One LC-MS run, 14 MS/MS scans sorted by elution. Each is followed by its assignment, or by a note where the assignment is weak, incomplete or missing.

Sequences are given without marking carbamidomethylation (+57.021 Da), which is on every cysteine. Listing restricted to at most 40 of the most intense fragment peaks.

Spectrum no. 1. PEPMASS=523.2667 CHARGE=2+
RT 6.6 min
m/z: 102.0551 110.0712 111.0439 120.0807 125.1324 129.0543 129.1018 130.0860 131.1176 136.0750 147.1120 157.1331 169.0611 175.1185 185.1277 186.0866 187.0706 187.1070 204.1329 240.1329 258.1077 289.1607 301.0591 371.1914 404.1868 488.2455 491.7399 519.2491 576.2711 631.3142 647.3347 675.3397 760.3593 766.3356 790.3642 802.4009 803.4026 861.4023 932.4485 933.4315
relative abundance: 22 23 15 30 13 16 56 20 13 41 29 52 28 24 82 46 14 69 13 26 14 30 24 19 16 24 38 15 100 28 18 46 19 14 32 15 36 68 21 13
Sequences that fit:
1. LAADVGTGS[Formyl]AR	weak
2. LAADVGT[Formyl]GSAR	very weak
The site of the modification is ambiguous.
Explained peaks (best match):
576.2711 y_6
185.1277 b_2
861.4023 y_9
157.1331 a_2
675.3397 y_7
790.3642 y_8
175.1185 y_1
371.1914 b_4
519.2491 y_5
258.1077 internal AAD

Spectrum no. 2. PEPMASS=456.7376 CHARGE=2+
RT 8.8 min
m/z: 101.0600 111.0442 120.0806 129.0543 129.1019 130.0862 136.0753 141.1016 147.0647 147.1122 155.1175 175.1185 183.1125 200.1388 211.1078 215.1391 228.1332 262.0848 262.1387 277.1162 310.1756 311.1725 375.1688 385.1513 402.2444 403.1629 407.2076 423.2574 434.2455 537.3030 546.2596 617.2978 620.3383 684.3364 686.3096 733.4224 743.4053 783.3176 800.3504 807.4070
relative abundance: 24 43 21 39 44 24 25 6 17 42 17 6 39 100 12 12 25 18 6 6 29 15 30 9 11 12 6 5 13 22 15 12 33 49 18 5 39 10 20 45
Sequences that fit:
1. NLM[Oxidation]NLYK picked at isotope +1	very strong
Theoretical neutral mass: 910.4582 Da
Share of listed intensity explained: 50%
Bond coverage: 5 of 6
Explained peaks:
200.1388 a_2
684.3364 y_5
129.1019 y_1-H2O
147.1122 y_1
620.3383 y_5-CH4SO
375.1688 b_3
310.1756 y_2
136.0753 immonium Y
228.1332 b_2
130.0862 y_1-NH3
537.3030 y_4
311.1725 b_3-CH4SO
211.1078 b_2-NH3
423.2574 y_3
733.4224 y_6-CH4SO

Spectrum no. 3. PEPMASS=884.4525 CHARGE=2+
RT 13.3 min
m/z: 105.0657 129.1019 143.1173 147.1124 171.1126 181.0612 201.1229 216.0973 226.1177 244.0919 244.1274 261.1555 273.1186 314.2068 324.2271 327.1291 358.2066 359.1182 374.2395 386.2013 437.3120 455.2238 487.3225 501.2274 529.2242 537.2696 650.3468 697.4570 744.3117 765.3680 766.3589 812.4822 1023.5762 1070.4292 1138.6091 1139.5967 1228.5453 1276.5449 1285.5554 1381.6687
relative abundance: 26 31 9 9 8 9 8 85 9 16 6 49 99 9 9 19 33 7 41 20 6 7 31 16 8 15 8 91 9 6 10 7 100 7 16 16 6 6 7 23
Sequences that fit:
1. SQGIDQDPNDPILLNK picked at isotope +1	very strong
Theoretical neutral mass: 1765.8846 Da
Share of listed intensity explained: 84%
Bond coverage: 12 of 15
Explained peaks:
1023.5762 y_9
273.1186 b_3
697.4570 y_6
216.0973 b_2
261.1555 y_2
374.2395 y_3
358.2066 a_4
129.1019 y_1-H2O
487.3225 y_4
1381.6687 y_12
386.2013 b_4
327.1291 internal DPN
244.0919 internal DQ
501.2274 b_5
1138.6091 y_10
147.1124 y_1
143.1173 internal GI-CO
744.3117 b_7
324.2271 internal PIL
650.3468 internal PNDPIL
171.1126 internal GI
359.1182 internal DQD
1070.4292 b_10
812.4822 y_7
244.1274 y_2-NH3
437.3120 internal PILL

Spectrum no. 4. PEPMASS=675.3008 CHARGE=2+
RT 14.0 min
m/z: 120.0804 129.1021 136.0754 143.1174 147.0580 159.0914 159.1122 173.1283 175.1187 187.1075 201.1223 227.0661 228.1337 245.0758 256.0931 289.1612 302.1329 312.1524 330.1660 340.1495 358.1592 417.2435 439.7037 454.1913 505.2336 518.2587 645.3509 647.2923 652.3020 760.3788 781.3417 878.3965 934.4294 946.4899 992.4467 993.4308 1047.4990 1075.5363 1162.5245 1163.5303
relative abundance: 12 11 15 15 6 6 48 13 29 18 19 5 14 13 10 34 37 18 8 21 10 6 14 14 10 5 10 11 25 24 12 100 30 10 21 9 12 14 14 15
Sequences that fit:
1. ES[Formyl]LNPEFTDNR	weak
2. [Formyl]-ESLNPEFTDNR	very weak
The site of the modification is ambiguous.
Explained peaks (best match):
878.3965 y_7
289.1612 y_2
175.1187 y_1
652.3020 y_5
340.1495 b_3-H2O
992.4467 y_8
439.7037 y_7²⁺
454.1913 b_4-H2O
228.1337 internal LN
245.0758 b_2
781.3417 y_6
120.0804 immonium F
505.2336 y_4
358.1592 b_3
330.1660 a_3
227.0661 b_2-H2O

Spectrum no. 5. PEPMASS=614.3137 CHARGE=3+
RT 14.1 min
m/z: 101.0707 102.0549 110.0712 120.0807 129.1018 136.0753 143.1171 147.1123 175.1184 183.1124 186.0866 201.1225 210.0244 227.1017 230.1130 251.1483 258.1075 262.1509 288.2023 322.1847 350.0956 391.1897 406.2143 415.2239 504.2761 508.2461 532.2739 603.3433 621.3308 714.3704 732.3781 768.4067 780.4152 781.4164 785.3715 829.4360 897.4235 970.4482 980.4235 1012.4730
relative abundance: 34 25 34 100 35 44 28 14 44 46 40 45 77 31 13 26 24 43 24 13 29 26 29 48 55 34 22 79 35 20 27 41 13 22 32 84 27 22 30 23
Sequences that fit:
1. LHQELFENPEVLESR picked at isotope +1	very strong
Theoretical neutral mass: 1838.9163 Da
Share of listed intensity explained: 59%
Bond coverage: 11 of 14
Explained peaks:
120.0807 immonium F
829.4360 y_7
603.3433 y_5
504.2761 y_4
415.2239 y_7²⁺
175.1184 y_1
262.1509 y_2
768.4067 b_6
621.3308 b_5
508.2461 b_4
110.0712 immonium H
101.0707 immonium Q
227.1017 internal PE
406.2143 y_7-H2O²⁺
732.3781 y_6
391.1897 y_3
251.1483 b_2
102.0549 immonium E
258.1075 internal QE
714.3704 y_6-H2O
230.1130 internal QE-CO

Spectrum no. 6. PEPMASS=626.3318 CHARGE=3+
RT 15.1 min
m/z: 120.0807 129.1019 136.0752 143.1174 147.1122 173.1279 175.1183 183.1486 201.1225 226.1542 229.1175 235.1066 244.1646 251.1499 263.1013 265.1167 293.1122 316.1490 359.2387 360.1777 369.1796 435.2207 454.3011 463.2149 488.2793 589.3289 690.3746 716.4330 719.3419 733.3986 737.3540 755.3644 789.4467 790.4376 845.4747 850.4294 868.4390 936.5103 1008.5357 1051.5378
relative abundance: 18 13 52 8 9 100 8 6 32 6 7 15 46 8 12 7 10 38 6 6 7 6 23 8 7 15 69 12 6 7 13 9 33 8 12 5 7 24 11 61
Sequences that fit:
1. LHSNTTTIYEYVPIPK picked at isotope +1	very strong
Theoretical neutral mass: 1874.9778 Da
Share of listed intensity explained: 29%
Bond coverage: 8 of 15
Explained peaks:
136.0752 immonium Y
244.1646 y_2
454.3011 y_4
737.3540 b_7-H2O
129.1019 y_1-H2O
716.4330 y_6
845.4747 y_7
1008.5357 y_8
147.1122 y_1
755.3644 b_7
251.1499 b_2
369.1796 b_7-H2O²⁺
226.1542 y_2-H2O

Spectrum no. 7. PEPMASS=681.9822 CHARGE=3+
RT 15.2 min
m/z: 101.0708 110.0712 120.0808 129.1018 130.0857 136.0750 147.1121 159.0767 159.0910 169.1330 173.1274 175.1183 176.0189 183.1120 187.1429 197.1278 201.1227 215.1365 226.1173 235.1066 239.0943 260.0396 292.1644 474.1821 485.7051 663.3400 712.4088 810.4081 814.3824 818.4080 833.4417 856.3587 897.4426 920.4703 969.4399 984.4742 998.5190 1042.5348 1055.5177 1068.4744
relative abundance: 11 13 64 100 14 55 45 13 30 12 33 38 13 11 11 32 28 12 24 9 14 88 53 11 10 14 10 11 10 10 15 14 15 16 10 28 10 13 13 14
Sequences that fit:
1. DKDDPNTTTASSFM[Oxidation]DILR picked at isotope +1	strong
Theoretical neutral mass: 2041.9262 Da
Share of listed intensity explained: 27%
Bond coverage: 7 of 17
Explained peaks:
120.0808 immonium F
175.1183 y_1
984.4742 y_8
226.1173 b_2-H2O
920.4703 y_8-CH4SO
897.4426 y_7
833.4417 y_7-CH4SO
663.3400 y_5
1055.5177 y_9
474.1821 b_4
810.4081 y_6
485.7051 b_9-H2O²⁺

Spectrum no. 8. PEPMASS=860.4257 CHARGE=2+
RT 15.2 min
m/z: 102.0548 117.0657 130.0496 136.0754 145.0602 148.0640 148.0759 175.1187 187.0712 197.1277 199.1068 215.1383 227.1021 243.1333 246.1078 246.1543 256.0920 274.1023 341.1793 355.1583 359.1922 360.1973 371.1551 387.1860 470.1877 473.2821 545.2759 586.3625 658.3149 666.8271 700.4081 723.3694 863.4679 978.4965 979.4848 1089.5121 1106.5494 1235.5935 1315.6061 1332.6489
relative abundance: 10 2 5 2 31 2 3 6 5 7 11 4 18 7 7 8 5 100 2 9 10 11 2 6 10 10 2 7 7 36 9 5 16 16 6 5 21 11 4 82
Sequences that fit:
1. SGEIPEQDYNLLNAR picked at isotope +1	very strong
Theoretical neutral mass: 1717.8271 Da
Share of listed intensity explained: 93%
Bond coverage: 13 of 14
Explained peaks:
274.1023 b_3
1332.6489 y_11
666.8271 y_11²⁺
145.0602 b_2
1106.5494 y_9
227.1021 internal PE
863.4679 y_7
978.4965 y_8
199.1068 internal PE-CO
1235.5935 y_10
360.1973 y_3
359.1922 a_4
470.1877 internal PEQD
473.2821 y_4
102.0548 immonium E
355.1583 internal PEQ
700.4081 y_6
246.1543 y_2
658.3149 y_11-NH3²⁺
243.1333 internal EI
246.1078 a_3
586.3625 y_5
387.1860 b_4
175.1187 y_1
187.0712 internal GE
256.0920 b_3-H2O
723.3694 y_12²⁺
215.1383 internal EI-CO
136.0754 immonium Y
117.0657 a_2

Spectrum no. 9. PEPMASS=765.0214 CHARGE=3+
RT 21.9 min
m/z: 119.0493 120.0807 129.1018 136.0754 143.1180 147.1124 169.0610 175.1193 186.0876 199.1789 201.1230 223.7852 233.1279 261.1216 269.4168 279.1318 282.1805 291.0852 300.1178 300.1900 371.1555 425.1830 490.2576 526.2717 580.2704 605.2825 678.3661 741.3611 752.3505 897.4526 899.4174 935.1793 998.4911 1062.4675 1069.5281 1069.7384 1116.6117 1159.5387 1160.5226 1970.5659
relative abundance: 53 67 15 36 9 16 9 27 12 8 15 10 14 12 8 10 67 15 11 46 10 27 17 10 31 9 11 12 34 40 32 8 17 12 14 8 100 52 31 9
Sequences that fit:
1. ANEFSTLPDSAPYFFDSIDR picked at isotope +1	strong
Theoretical neutral mass: 2291.0382 Da
Share of listed intensity explained: 38%
Bond coverage: 8 of 19
Explained peaks:
120.0807 immonium F
1159.5387 y_9
136.0754 immonium Y
752.3505 y_6
899.4174 y_7
580.2704 y_9²⁺
175.1193 y_1
490.2576 y_4
1062.4675 b_10
186.0876 b_2
300.1178 internal PDS
371.1555 internal PDSA
169.0610 b_2-NH3
605.2825 y_5

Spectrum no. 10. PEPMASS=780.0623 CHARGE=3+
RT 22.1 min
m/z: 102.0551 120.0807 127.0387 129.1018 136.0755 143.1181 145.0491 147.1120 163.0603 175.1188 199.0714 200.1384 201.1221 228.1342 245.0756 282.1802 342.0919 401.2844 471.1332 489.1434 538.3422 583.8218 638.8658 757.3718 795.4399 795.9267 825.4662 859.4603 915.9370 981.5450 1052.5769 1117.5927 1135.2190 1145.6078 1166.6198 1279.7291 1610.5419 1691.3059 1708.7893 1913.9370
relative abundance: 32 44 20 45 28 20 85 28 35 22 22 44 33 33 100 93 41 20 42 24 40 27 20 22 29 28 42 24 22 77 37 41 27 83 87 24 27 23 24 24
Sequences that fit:
1. EDDELQQSIINAGVTWHLLR picked at isotope +1	very weak
2. EDDELQQ[Deamidated]SIINAGVTWHLLR	very weak
3. EDDELQ[Deamidated]QSIINAGVTWHLLR	very weak
Either deamidation, or the instrument picked a heavier isotope.
Explained peaks (best match):
245.0756 b_2
200.1384 internal IN-CO
471.1332 b_4-H2O
825.4662 y_6
342.0919 b_3-H2O
538.3422 y_4
228.1342 internal IN
201.1221 internal SI
102.0551 a_1
795.4399 y_14-H2O²⁺
795.9267 y_14-NH3²⁺
583.8218 y_10²⁺
1279.7291 y_11
489.1434 b_4
175.1188 y_1
401.2844 y_3

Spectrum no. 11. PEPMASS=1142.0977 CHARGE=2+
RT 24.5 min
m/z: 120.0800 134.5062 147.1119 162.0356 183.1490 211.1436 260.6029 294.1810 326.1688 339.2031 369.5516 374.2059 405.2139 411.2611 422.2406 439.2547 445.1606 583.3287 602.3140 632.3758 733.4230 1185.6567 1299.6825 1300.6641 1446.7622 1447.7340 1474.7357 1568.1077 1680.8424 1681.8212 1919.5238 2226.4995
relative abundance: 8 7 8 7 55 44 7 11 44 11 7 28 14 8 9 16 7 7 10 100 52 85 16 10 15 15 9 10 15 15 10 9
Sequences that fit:
1. LDPIYSFFNPNQITPIQFK picked at isotope +1	strong
Theoretical neutral mass: 2281.1783 Da
Share of listed intensity explained: 82%
Bond coverage: 11 of 18
Explained peaks:
632.3758 y_5
1185.6567 y_10
183.1490 internal PI-CO
733.4230 y_6
326.1688 b_3
211.1436 internal PI
374.2059 internal PIY
439.2547 b_4
1299.6825 y_11
1446.7622 y_12
1680.8424 y_14
405.2139 y_3-NH3
339.2031 internal PIQ
294.1810 y_2
602.3140 b_5
422.2406 y_3
411.2611 a_4
147.1119 y_1
120.0800 immonium F

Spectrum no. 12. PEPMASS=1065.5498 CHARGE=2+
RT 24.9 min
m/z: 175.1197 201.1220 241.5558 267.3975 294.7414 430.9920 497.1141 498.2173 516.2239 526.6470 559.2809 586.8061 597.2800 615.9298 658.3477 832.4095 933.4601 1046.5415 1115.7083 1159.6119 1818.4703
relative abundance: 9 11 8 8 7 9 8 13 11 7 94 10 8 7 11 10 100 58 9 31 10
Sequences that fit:
1. DLESAIN[Deamidated]NLLITSSVPASER	weak
2. DLESAINN[Deamidated]LLITSSVPASER	weak
Explained peaks (best match):
933.4601 y_9
559.2809 y_5
1046.5415 y_10
1159.6119 y_11
498.2173 b_5-H2O
658.3477 y_6
201.1220 a_2
516.2239 b_5
832.4095 y_8
175.1197 y_1

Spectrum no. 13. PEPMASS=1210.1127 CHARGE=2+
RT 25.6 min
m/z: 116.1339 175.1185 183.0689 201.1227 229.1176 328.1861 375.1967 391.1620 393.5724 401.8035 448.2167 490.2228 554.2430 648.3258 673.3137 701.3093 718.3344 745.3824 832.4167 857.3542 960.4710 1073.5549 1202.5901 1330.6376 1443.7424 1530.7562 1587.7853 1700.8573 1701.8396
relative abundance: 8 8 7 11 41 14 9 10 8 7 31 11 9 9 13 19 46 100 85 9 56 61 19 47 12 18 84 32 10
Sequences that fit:
1. DLVENFIGSLQEIQSPSLSGER picked at isotope +1	very strong
Theoretical neutral mass: 2417.2074 Da
Share of listed intensity explained: 89%
Bond coverage: 15 of 21
Explained peaks:
745.3824 y_7
832.4167 y_8
1587.7853 y_15
1073.5549 y_10
960.4710 y_9
1330.6376 y_12
718.3344 b_6
229.1176 b_2
1700.8573 y_16
448.2167 y_4
701.3093 b_6-NH3
1202.5901 y_11
1530.7562 y_14
328.1861 b_3
1443.7424 y_13
201.1227 a_2
391.1620 internal ENF
554.2430 b_5-NH3
648.3258 y_6
175.1185 y_1

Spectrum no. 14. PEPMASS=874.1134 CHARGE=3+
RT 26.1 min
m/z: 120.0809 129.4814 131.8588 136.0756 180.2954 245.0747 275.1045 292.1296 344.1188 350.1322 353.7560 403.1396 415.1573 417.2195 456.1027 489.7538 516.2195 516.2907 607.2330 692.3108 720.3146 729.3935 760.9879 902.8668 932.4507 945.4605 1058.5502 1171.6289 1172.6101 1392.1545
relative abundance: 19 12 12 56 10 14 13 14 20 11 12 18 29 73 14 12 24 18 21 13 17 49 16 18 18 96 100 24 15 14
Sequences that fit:
1. DAYQELVLLCNQIISENVVNQR picked at isotope +2	strong
Theoretical neutral mass: 2617.3170 Da
Share of listed intensity explained: 69%
Bond coverage: 10 of 21
Explained peaks:
1058.5502 y_9
945.4605 y_8
417.2195 y_3
136.0756 immonium Y
729.3935 y_6
516.2195 internal LCNQ
1171.6289 y_10
607.2330 b_5
516.2907 y_4
403.1396 internal CNQ
932.4507 b_8
720.3146 b_6
292.1296 internal YQ
350.1322 b_3

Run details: The study's record names Dictyostelium discoideum and Salmonella enterica subsp. enterica serovar Typhimurium str. 14028S. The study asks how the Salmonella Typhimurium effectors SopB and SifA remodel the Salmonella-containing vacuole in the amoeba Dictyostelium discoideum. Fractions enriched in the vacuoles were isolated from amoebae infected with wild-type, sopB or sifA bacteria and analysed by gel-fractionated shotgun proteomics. Conditions of this sample: fraction: gel slice 2. For digestion, trypsin was used. The instrument in this experiment was Q Exactive; ions were fragmented by HCD.